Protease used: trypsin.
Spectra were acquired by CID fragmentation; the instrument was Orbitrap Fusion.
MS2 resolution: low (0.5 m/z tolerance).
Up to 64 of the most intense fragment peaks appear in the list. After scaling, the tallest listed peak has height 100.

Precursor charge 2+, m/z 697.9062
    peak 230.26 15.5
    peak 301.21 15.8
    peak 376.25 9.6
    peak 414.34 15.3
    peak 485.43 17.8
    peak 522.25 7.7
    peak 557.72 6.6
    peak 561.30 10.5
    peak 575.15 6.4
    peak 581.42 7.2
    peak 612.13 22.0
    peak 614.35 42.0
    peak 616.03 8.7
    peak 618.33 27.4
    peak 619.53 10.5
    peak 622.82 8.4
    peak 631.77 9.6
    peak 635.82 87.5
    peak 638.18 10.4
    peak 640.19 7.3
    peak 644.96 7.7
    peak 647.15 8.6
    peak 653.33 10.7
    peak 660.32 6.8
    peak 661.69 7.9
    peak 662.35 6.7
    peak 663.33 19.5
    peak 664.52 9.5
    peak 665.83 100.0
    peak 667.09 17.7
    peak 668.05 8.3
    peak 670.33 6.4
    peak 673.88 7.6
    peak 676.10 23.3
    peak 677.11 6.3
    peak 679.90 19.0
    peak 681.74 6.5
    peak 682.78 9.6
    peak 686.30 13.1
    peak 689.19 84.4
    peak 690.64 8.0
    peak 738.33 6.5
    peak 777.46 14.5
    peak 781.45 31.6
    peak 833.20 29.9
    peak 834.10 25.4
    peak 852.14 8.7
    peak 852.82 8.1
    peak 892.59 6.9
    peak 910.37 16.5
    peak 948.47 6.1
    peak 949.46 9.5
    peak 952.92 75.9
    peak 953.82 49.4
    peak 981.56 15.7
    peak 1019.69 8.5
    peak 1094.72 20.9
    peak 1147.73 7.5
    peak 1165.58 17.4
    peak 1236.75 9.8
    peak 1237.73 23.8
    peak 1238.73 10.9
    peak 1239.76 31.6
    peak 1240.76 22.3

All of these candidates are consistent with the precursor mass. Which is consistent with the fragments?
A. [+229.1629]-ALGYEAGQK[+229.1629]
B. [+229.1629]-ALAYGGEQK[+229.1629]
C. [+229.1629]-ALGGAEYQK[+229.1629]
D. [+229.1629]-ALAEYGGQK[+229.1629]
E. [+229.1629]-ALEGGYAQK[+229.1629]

Option D. Per candidate, the matched b and y ions number 8 for A, 9 for B, 7 for C, 14 for D and 9 for E.

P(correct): 0.99
Peaks accounted for:
376.25 → y1+
561.30 → y3+
618.33 → y4+
781.45 → y5+
910.37 → y6+
981.56 → y7+
1094.72 → y8+
301.21 → b1+
414.34 → b2+
485.43 → b3+
614.35 → b4+
777.46 → b5+
1019.69 → b8+
892.59 → y6-H2O+
689.19 → parent-H2O++
619.53 → y4+ M+1